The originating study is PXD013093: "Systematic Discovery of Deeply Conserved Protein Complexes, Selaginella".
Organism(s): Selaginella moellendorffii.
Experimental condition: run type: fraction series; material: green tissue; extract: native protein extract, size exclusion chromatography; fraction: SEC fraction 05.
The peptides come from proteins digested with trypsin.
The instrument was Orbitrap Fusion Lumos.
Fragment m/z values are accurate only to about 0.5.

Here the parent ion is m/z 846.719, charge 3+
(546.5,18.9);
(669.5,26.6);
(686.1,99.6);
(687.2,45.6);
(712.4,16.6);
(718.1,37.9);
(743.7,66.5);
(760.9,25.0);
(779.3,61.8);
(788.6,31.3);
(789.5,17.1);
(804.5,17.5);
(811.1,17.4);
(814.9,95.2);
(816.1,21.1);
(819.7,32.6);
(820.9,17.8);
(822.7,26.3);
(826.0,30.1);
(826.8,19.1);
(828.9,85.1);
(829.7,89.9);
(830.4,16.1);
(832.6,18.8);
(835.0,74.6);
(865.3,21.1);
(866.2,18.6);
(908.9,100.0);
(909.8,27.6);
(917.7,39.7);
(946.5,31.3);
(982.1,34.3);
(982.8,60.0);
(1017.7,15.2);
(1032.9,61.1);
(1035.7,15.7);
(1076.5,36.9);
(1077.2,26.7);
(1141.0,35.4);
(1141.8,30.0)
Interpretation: EEESTM[Oxidation]STAADPEKVEELTSNPK 99%
PTMs: oxidation on M6
Elemental formula: C103H168N26O46S
Calculated monoisotopic mass: 2537.1327 Da
Protein: Uncharacterized protein (SELMODRAFT_443333, D8S0I6)
Residues: 2228-2250
Species: Selaginella moellendorffii
Termini: one end was not made by the enzyme
Order not fixed by the main ion series: P12-V15, E17-L18, T19-K23
Peaks accounted for: y5 = 546.5; y12++ = 686.1; y20+++ = 718.1; y13++ = 743.7; y21+++ = 760.9; y14++ = 779.3; y7 = 788.6; y7 isotope = 789.5; y15++ = 814.9; y16++ = 865.3; y17++ = 908.9; y8 = 917.7; y18++ = 982.1; y19++ = 1032.9; y20++ = 1076.5; y21++ = 1141.0